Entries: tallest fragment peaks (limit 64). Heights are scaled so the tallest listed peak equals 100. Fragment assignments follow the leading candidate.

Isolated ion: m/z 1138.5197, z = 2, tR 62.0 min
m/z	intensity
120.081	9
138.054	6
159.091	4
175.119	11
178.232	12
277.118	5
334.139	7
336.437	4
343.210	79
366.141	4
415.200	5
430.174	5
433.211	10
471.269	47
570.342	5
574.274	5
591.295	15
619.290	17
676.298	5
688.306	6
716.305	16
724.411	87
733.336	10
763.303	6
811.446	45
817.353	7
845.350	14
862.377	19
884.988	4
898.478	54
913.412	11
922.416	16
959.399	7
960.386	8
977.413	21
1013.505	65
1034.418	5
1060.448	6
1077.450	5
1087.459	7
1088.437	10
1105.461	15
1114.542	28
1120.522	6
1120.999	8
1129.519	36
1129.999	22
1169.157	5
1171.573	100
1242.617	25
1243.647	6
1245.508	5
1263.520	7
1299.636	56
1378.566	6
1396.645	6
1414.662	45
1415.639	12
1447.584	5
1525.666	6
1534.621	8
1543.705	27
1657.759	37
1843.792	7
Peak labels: [(175.119, "y(1) +R"), (343.210, "y(3) +PA"), (471.269, "y(4) +Q"), (570.342, "y(5) +V"), (724.411, "y(7) +PG"), (811.446, "y(8) +S"), (898.478, "y(9) +S"), (1013.505, "y(10) +N[+0.9840]"), (1114.542, "y(11) +T"), (1171.573, "y(12) +G"), (1242.617, "y(13) +A"), (1299.636, "y(14) +G"), (1414.662, "y(15) +D"), (1543.705, "y(16) +E"), (1657.759, "y(17) +N"), (922.416, "y(18) 2+ +W"), (433.211, "b(4)"), (619.290, "b(5) +W"), (733.336, "b(6) +N"), (862.377, "b(7) +E"), (977.413, "b(8) +D"), (1034.418, "b(9) +G"), (1105.461, "b(10) +A"), (1263.520, "b(12) +GT"), (1378.566, "b(13) +N[+0.9840]"), (1396.645, "y(15)-H2O"), (913.412, "y(18)-H2O 2+"), (415.200, "b(4)-H2O"), (716.305, "b(6)-NH3"), (845.350, "b(7)-NH3"), (959.399, "b(8)-H2O"), (960.386, "b(8)-NH3"), (1087.459, "b(10)-H2O"), (1088.437, "b(10)-NH3"), (1245.508, "b(12)-H2O"), (1447.584, "b(14)-H2O"), (1534.621, "b(15)-H2O"), (591.295, "a(5)"), (1129.519, "precursor-H2O 2+"), (1129.999, "precursor-NH3 2+"), (277.118, "FE internal"), (334.139, "GFE internal"), (430.174, "EWN internal"), (120.081, "imm(F)"), (159.091, "imm(W)")]
Proposed peptide: VGFEWNEDGAGTN[+0.9840]SSPGVQPAR (99%)
Mods: deamidation on N13 | Monoisotopic mass: 2275.0142 Da | Precursor mass error: +4.7 ppm | Explained intensity: 90% | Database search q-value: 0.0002 | Source protein: Pigment epithelium-derived factor (SERPINF1, Q95121) | Residues: 358-379 | Taxon: Bos taurus

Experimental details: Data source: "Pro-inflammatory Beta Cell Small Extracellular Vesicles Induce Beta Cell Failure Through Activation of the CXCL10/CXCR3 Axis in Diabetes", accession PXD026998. Species of origin: Mus musculus. Conditions of this sample: strain: MIN6; material: small extracellular vesicles from beta cells. The protease here was trypsin. Spectra from Orbitrap Fusion Lumos, fragmentation method HCD.